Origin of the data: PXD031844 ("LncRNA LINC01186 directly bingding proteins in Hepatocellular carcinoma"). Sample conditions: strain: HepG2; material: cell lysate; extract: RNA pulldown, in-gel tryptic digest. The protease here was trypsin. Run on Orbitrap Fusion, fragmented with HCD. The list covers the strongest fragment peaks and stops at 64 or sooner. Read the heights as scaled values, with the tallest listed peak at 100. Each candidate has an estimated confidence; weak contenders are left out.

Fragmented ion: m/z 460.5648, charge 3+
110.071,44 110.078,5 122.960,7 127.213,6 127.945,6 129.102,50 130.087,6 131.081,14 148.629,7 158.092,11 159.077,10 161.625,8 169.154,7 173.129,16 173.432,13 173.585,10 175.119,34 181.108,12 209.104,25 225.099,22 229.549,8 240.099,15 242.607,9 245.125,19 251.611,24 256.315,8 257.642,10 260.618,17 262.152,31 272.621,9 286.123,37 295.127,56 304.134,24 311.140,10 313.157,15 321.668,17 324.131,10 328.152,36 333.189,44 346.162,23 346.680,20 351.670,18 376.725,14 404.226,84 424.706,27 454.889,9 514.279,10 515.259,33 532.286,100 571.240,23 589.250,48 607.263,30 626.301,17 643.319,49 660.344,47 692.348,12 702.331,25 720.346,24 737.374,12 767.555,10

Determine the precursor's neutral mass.
The value is 1378.673 Da, the product of (m/z − 1.00728) and 3.

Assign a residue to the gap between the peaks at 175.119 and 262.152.
The gap equals 87.033 and corresponds to serine (S), which has a residue mass of 87.032.

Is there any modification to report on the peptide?
No reportable modification.

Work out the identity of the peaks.
y1	175.119
y2	262.152
y3	333.189
y4	404.226
y5	532.286
y6	660.344
b2	209.104
b3	346.162
b3^2	173.585
b5^2	260.618
b6	607.263
b6^2	304.134
b7	720.346
b8^2	424.706
y1-NH3	158.092
y2-NH3	245.125
y5-H2O	514.279
y5-NH3	515.259
y5-H2O^2	257.642
y6-NH3	643.319
y6-H2O^2	321.668
b3-H2O	328.152
b5-H2O^2	251.611
b6-H2O	589.250
b6-H2O^2	295.127
b7-H2O	702.331
b7-H2O^2	351.670
a2	181.108
a7	692.348
p-NH3^3	454.889
int AS-CO	131.081
int AS	159.077
int HS	225.099
Imm-H	110.071

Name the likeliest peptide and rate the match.
HAHSSSLQQAASR (prob. 0.99)

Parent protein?
Supervillin (SVIL, O95425), residues 248 to 260.

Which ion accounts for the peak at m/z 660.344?
Peak at m/z 660.344, assigned y6: the last 6 residues (QQAASR), charge 1+.

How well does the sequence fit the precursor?
Expected m/z 460.5640; deviation +1.7 ppm.